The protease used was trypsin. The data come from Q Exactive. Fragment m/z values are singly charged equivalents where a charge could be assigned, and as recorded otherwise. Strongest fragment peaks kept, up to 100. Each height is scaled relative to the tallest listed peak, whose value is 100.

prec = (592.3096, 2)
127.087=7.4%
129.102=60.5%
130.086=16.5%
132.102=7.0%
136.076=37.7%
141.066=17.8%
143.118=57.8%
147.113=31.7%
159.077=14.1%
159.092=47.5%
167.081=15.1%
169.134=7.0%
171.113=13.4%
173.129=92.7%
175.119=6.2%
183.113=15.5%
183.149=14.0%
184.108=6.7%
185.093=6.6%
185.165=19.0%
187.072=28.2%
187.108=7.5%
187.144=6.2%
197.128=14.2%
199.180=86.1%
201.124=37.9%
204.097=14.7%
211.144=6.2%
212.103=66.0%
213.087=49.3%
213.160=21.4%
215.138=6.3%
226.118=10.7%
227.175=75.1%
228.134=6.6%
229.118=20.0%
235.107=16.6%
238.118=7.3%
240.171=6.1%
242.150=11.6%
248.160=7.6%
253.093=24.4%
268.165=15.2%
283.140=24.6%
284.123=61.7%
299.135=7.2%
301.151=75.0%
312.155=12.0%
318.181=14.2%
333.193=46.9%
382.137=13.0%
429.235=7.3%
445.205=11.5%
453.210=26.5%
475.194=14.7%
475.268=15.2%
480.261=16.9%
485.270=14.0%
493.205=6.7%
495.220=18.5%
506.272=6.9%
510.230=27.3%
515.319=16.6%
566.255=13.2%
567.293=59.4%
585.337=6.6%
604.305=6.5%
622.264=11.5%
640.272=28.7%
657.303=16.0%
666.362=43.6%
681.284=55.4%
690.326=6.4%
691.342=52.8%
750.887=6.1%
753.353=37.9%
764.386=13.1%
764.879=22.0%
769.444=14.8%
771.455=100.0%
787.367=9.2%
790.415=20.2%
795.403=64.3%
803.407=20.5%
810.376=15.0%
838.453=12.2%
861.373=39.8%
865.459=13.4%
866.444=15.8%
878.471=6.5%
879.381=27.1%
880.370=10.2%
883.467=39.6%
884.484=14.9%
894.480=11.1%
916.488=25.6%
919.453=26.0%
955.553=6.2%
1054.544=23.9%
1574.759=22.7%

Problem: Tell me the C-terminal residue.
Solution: Alanine, symbol A.

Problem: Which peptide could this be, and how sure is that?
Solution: LLFGPGPSNPNA (confidence 0.99)

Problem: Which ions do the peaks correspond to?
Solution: 187.07 -> y2-NH3 | 199.18 -> a2 | 204.10 -> y2 | 227.18 -> b2 | 283.14 -> y3-H2O | 284.12 -> y3-NH3 | 301.15 -> y3 | 585.34 -> b6 | 753.35 -> y8 | 810.38 -> y9 | 865.46 -> b9-H2O | 866.44 -> b9-NH3 | 883.47 -> b9